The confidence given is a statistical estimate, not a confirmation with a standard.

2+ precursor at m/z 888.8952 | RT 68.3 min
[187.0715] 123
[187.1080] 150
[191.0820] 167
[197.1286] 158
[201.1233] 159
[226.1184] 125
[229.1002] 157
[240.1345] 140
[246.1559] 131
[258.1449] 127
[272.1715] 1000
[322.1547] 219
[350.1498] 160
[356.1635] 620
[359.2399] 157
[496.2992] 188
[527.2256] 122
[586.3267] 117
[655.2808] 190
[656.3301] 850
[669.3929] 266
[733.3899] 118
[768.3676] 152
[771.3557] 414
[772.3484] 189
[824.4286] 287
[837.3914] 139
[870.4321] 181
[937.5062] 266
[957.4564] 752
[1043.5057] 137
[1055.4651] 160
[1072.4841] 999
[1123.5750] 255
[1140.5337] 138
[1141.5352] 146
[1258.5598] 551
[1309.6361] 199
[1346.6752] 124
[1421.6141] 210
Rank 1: C[Pyro-carbamidomethyl]IVYWDSVDC[Carbamidomethyl]HAIR, probability 65%; else none of these, probability 35%
Observed mass: 1775.776 Da
Peak assignments: 359.2399 = y3; 496.2992 = y4; 656.3301 = y5; 771.3557 = y6; 870.4321 = y7; 957.4564 = y8; 1072.4841 = y9; 1258.5598 = y10; 1421.6141 = y11; 356.1635 = b3; 1055.4651 = y9-NH3; 229.1002 = a2; 187.1080 = internal SV; 322.1547 = internal YW-CO; 350.1498 = internal YW

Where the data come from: Sample: Leishmania mexicana MHOM/GT/2001/U1103. Peptides were produced with trypsin as the protease. The peptide ions were fragmented by HCD; the mass spectrometer was Q Exactive.